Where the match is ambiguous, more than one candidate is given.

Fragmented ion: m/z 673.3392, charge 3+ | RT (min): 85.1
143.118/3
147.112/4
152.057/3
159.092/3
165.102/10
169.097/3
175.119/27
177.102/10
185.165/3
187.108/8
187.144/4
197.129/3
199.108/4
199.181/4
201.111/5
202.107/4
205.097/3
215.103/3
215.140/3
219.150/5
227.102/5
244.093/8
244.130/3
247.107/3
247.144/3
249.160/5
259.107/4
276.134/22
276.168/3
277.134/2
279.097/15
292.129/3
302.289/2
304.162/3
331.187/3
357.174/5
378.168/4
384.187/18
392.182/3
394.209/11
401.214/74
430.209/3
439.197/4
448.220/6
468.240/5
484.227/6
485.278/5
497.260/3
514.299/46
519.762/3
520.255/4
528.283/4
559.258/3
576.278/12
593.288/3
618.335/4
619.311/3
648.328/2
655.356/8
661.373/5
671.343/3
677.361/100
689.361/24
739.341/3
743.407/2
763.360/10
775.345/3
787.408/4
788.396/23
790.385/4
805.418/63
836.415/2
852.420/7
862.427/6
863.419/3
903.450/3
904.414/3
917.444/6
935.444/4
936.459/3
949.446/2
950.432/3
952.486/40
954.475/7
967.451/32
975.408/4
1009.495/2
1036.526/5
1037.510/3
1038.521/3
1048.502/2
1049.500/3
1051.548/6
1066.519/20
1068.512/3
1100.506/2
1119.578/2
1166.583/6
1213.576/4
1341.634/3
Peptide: GFKDQIYDVFQYLPER [99%]
Modifications: none; Elemental formula: C95H136N22O27; Intensity explained: 78%; Bonds covered: 13 of 15; Species: Ectocarpus siliculosus; Neutral mass: 2016.996 Da; Order not fixed by the main ion series: G1-F2, K3-D4
Assignments:
- 175.12: y1
- 304.16: y2
- 401.21: y3
- 201.11: y3++
- 514.30: y4
- 677.36: y5
- 805.42: y6
- 952.49: y7
- 1051.55: y8
- 1166.58: y9
- 205.10: b2
- 448.22: b4
- 576.28: b5
- 689.36: b6
- 852.42: b7
- 967.45: b8
- 484.23: b8++
- 1066.52: b9
- 1213.58: b10
- 1341.63: b11
- 384.19: y3-NH3
- 787.41: y6-H2O
- 788.40: y6-NH3
- 394.21: y6-H2O++
- 468.24: y7-NH3++
- 430.21: b4-H2O
- 671.34: b6-H2O
- 949.45: b8-H2O
- 950.43: b8-NH3
- 1048.50: b9-H2O
- 1049.50: b9-NH3
- 177.10: a2
- 1038.52: a9
- 187.11: internal DV-CO
- 199.11: internal PE-CO
- 215.10: internal DV
- 219.15: internal VF-CO
- 227.10: internal PE
- 244.09: internal DQ
- 244.13: internal KD
- 247.14: internal VF
- 276.13: internal FQ
- 276.17: internal FK
- 279.10: internal YD
- 292.13: internal QY
- 357.17: internal DQI
- 378.17: internal YDV
- 392.18: internal IYD
- 439.20: internal FQY

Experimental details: Species of origin: Ectocarpus siliculosus. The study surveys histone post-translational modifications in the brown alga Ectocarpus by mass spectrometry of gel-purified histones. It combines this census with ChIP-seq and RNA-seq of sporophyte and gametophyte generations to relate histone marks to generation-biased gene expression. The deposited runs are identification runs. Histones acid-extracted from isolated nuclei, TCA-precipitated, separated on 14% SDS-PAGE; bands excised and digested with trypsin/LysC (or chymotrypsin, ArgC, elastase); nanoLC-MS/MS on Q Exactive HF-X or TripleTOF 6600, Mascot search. Protein cleavage by trypsin. Fragmentation was carried out by HCD, with Q Exactive HF-X as the instrument.